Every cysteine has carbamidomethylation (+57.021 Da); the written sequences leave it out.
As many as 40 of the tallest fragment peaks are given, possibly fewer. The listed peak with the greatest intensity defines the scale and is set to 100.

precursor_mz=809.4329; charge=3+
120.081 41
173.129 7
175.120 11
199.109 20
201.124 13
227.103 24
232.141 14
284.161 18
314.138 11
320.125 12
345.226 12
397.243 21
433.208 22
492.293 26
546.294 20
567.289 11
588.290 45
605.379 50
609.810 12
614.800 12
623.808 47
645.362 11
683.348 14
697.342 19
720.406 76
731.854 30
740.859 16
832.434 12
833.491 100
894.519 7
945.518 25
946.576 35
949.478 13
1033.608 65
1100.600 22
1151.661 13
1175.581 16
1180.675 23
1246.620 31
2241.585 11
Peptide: PESPRPPALDDAFSILDLFLGR
Estimated confidence: secure, 99%
Modified residues: none
Calculated monoisotopic mass: 2425.2642 Da
Bond coverage: 16 of 21
From protein: HCLS1-associated protein X-1 (HAX1, O00165)
Residues: 253-274
Annotated peaks:
immonium F: 120.081
internal-SI-CO: 173.129
y1: 175.120
a2: 199.109
internal-SI: 201.124
b2: 227.103
y2: 232.141
b3: 314.138
y3: 345.226
y4: 492.293
b5: 567.289
b11²⁺: 588.290
y5: 605.379
b12-H2O²⁺: 614.800
b12²⁺: 623.808
b13²⁺: 697.342
y6: 720.406
b14-H2O²⁺: 731.854
b14²⁺: 740.859
b8: 832.434
y7: 833.491
b9: 945.518
y8: 946.576
y9: 1033.608
y20²⁺: 1100.600
b11: 1175.581
y10: 1180.675
b12: 1246.620

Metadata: The material is from Homo sapiens. Fragmentation was done with HCD.